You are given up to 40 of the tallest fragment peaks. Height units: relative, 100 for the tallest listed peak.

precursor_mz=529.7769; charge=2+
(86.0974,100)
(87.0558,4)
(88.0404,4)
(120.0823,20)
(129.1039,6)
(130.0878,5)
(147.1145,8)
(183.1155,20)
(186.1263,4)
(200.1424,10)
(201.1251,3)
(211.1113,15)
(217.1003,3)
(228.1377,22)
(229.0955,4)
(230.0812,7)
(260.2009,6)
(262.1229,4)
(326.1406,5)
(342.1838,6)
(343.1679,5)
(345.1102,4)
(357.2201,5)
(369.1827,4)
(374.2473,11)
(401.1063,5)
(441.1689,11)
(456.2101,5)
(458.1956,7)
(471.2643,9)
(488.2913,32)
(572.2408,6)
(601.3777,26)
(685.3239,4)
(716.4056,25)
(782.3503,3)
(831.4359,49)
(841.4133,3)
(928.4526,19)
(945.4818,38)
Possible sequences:
  LNDDINNLK - secure
Chemical formula: C44H75N13O17
Cleavages seen: 8 of 8
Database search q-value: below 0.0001
Measured neutral mass: 1057.539 Da
Ions assigned: immonium L/I = 86.0974 | immonium N = 87.0558 | immonium D = 88.0404 | y1-H2O = 129.1039 | y1-NH3 = 130.0878 | y1 = 147.1145 | a2 = 200.1424 | b2-NH3 = 211.1113 | b2 = 228.1377 | internal NN = 229.0955 | internal ND = 230.0812 | y2 = 260.2009 | b3-NH3 = 326.1406 | internal INN = 342.1838 | b3 = 343.1679 | internal NDD = 345.1102 | y3-NH3 = 357.2201 | y3 = 374.2473 | b4-NH3 = 441.1689 | b4 = 458.1956 | y4-NH3 = 471.2643 | y4 = 488.2913 | y5 = 601.3777 | b6 = 685.3239 | y6 = 716.4056 | b7-NH3 = 782.3503 | y7 = 831.4359 | y8-NH3 = 928.4526 | y8 = 945.4818

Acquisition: The material is from Arabidopsis thaliana. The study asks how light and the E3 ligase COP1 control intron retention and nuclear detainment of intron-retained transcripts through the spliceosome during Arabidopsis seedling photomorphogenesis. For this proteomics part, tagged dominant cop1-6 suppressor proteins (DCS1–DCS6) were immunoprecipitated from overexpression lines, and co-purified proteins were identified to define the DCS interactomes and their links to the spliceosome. Experimental condition: genotype: DCS1 overexpression (YFP tag); treatment: immunoprecipitation bait DCS1 (YFP tag). The digestion used trypsin. The spectra come from Orbitrap Fusion, and fragmentation was by HCD.